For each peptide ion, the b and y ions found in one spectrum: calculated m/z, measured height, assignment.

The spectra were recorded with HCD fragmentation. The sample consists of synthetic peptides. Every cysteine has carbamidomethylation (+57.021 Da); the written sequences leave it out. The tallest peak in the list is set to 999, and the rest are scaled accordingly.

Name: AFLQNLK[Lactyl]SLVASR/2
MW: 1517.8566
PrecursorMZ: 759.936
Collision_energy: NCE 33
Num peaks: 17
175.119 197 y_1
219.113 571 b_2
262.151 143 y_2
332.197 159 b_3
333.188 360 y_3
416.748 14 y_7²⁺
432.257 265 y_4
460.255 31 b_4
545.341 139 y_5
574.298 50 b_5
632.373 707 y_6
687.382 52 b_6
832.489 883 y_7
945.573 444 y_8
1059.616 999 y_9
1187.674 467 y_10
1300.758 189 y_11

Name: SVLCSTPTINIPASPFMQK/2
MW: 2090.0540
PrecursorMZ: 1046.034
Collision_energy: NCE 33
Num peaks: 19
147.113 38 y_1
187.108 184 b_2
275.171 27 y_2
300.192 126 b_3
406.212 94 y_3
460.222 60 b_4
553.280 24 y_4
650.333 376 y_5
737.365 149 y_6
808.402 20 y_7
905.455 999 y_8
1018.539 95 y_9
1132.582 173 y_10
1186.614 16 b_11
1245.666 61 y_11
1346.714 17 y_12
1443.766 329 y_13
1544.814 34 y_14
1631.846 29 y_15

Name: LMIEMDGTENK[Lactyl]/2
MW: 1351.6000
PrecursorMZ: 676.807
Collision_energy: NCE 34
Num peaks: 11
245.132 999 b_2
358.216 84 b_3
462.219 191 y_3
487.258 37 b_4
563.267 65 y_4
620.289 482 y_5
735.316 335 y_6
866.356 572 y_7
995.399 645 y_8
1108.483 676 y_9
1239.523 101 y_10

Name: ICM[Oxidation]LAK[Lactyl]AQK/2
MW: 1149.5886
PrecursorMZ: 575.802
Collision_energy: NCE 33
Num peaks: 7
147.113 999 y_1
275.171 352 y_2
346.208 557 y_3
546.325 590 y_4
617.362 783 y_5
730.446 768 y_6
877.481 621 y_7